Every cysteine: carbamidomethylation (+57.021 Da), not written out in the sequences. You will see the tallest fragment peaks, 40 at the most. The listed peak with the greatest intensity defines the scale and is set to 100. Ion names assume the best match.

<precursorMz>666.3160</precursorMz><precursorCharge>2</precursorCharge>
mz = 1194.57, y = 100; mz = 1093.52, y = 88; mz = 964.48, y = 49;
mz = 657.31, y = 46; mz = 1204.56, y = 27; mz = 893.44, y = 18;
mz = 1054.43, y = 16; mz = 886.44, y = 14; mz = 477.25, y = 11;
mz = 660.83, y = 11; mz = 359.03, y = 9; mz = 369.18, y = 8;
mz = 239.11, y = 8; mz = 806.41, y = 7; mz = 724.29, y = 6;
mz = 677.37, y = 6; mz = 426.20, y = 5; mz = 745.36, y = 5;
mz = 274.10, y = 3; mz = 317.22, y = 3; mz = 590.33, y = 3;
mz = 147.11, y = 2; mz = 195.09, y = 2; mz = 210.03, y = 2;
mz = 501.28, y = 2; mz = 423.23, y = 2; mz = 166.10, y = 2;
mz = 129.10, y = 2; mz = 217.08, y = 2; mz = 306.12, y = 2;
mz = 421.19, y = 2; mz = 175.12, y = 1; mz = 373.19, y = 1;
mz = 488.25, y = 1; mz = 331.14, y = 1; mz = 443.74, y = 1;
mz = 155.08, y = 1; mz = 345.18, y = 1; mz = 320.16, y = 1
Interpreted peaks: y1 = 147.11, y3 = 317.22, y4 = 477.25, y5 = 590.33, y6 = 677.37, y7 = 806.41, y8 = 893.44, y9 = 964.48, y10 = 1093.52, y11 = 1194.57, b2 = 239.11, y1-H2O = 129.10, b7-H2O = 724.29, b10-H2O = 1054.43, parent-H2O(2+) = 657.31, int(SE) = 217.08, int(LCG) = 331.14
Leading candidate: HTEASESLCGLK, almost certain, 99%
Elemental formula: C54H90N16O21S
Matched intensity: 78%
Bond coverage: 10 of 11
From protein: Metalloproteinase inhibitor 3 (TIMP3, P35625)
Precursor neutral mass: 1330.617 Da
Cleavage: one end was not made by the enzyme

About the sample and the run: The sample derives from Homo sapiens. Sample conditions: clinical group: ovarian cancer metastasis; extract: ECM enrichment, urea solubilization, trypsin digest. Proteins were cut into peptides with trypsin. Note that the instrument was Q Exactive.